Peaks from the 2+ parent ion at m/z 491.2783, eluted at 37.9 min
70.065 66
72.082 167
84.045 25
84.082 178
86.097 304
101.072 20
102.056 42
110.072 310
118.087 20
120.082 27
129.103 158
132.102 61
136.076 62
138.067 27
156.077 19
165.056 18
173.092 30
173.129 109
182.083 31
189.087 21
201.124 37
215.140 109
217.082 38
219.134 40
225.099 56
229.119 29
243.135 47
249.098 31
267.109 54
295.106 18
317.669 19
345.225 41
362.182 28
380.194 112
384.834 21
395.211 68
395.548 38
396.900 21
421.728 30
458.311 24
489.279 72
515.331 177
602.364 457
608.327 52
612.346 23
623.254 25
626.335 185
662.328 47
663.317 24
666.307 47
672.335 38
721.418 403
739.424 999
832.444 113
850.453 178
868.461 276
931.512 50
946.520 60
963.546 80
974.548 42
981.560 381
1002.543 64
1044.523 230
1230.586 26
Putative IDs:
- LEHSGIGRI [99%]
Mass error: +1.7 ppm | Intensity explained: 58% | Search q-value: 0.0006 | Protein's organism: Homo sapiens | Observed mass: 980.542 Da
Peak annotations: 132.102 (y(1) +I), 345.225 (y(3) +GR), 458.311 (y(4) +I), 515.331 (y(5) +G), 602.364 (y(6) +S), 739.424 (y(7) +H), 868.461 (y(8) +E), 243.135 (b(2) +LE), 380.194 (b(3) +H), 850.453 (b(8)), 721.418 (y(7)-H2O), 362.182 (b(3)-H2O), 832.444 (b(8)-H2O), 215.140 (a(2)), 225.099 (int(HS)), 249.098 (int(EH-H2O)), 267.109 (int(EH)), 84.045 (Imm-E-H2O), 86.097 (Imm-L/I), 102.056 (Imm-E), 110.072 (Imm-H)

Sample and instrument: Sample source (organism): Homo sapiens. Sample details: extract: MHC class I immunoprecipitated peptides. No digest: the peptides were measured without adding a protease. The instrument in this experiment was orbitrap.